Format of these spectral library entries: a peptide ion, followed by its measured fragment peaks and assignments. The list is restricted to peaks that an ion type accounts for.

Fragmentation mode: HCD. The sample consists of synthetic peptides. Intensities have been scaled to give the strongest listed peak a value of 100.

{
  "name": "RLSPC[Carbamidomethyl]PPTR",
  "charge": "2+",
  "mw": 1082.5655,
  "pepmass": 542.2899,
  "mz_values": [112.086, 129.113, 157.109, 158.092, 175.119, 253.165, 270.191, 296.160, 307.656, 356.190, 357.223, 364.180, 453.246, 470.272, 533.288, 533.777, 586.313, 597.285, 614.307, 630.304, 727.355, 814.387, 881.461, 909.456, 927.474],
  "intensity_values": [12, 3, 12, 6, 42, 10, 3, 3, 6, 7, 10, 4, 25, 16, 16, 100, 16, 14, 52, 4, 27, 31, 13, 10, 28],
  "annotation": ["immonium R-NH3", "a(1)", "y(1)-H2O", "y(1)-NH3", "y(1)", "b(2)-NH3", "b(2)", "int(PPT)", "b(5)²⁺", "b(6)²⁺", "b(3)", "y(6)²⁺", "y(4)-NH3", "y(4)", "precursor-H2O²⁺", "precursor-NH3²⁺", "a(5)", "b(5)-NH3", "b(5)", "y(5)", "y(6)", "y(7)", "a(8)", "b(8)", "y(8)"]
}
Match probability: 99%

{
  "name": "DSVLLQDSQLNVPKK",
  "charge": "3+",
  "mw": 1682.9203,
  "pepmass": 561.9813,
  "mz_values": [129.102, 130.087, 147.113, 175.072, 185.056, 203.066, 275.208, 284.124, 302.134, 331.125, 372.261, 397.208, 471.329, 569.818, 570.310, 585.372, 698.458, 1028.572],
  "intensity_values": [77, 18, 32, 31, 15, 24, 16, 61, 22, 10, 100, 12, 13, 9, 13, 15, 15, 24],
  "annotation": ["y(1)-H2O", "y(1)-NH3", "y(1)", "a(2)", "b(2)-H2O", "b(2)", "y(2)", "b(3)-H2O", "b(3)", "int(QDS)", "y(3)", "b(4)-H2O", "y(4)", "y(10)-H2O²⁺", "y(10)-NH3²⁺", "y(5)", "y(6)", "y(9)"]
}
Match probability: 99%

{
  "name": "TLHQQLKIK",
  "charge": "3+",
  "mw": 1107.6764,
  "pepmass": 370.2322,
  "mz_values": [110.071, 129.102, 130.086, 147.113, 187.144, 197.128, 215.139, 242.186, 260.197, 298.855, 334.188, 388.292, 394.182, 439.269, 447.780, 507.268],
  "intensity_values": [30, 100, 31, 40, 39, 4, 3, 9, 15, 6, 3, 4, 4, 4, 9, 9],
  "annotation": ["immonium H", "y(1)-H2O", "y(1)-NH3", "y(1)", "a(2)", "b(2)-H2O", "b(2)", "y(2)-H2O", "y(2)", "y(7)³⁺", "b(3)-H2O", "y(3)", "int(HQQ)", "y(7)-NH3²⁺", "y(7)²⁺", "int(LHQQ)"]
}
Match probability: 99%

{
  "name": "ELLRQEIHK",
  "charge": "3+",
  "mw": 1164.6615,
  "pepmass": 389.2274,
  "mz_values": [102.055, 110.071, 112.087, 129.102, 130.086, 147.113, 215.139, 225.123, 251.150, 266.161, 270.193, 284.172, 383.225, 396.727, 397.218, 405.732, 414.208, 453.269, 453.764, 462.275, 494.308, 518.816, 526.297, 527.294, 612.385, 622.368, 636.352, 637.332, 640.377, 751.409],
  "intensity_values": [7, 100, 12, 59, 35, 45, 39, 13, 23, 36, 10, 48, 6, 24, 30, 44, 18, 22, 32, 44, 45, 9, 6, 54, 7, 18, 11, 14, 40, 24],
  "annotation": ["a(1)", "immonium H", "immonium R-NH3", "y(1)-H2O", "y(1)-NH3", "y(1)", "a(2)", "b(2)-H2O", "int(IH)", "y(2)-H2O", "int(LR)", "y(2)", "precursor-H2O³⁺", "y(6)-H2O²⁺", "y(6)-NH3²⁺", "y(6)²⁺", "int(RQE)", "y(7)-H2O²⁺", "y(7)-NH3²⁺", "y(7)²⁺", "b(4)-H2O", "y(8)²⁺", "y(4)", "int(LRQE)", "a(5)", "b(5)-H2O", "y(5)-H2O", "y(5)-NH3", "b(5)", "b(6)-H2O"]
}
Match probability: 99%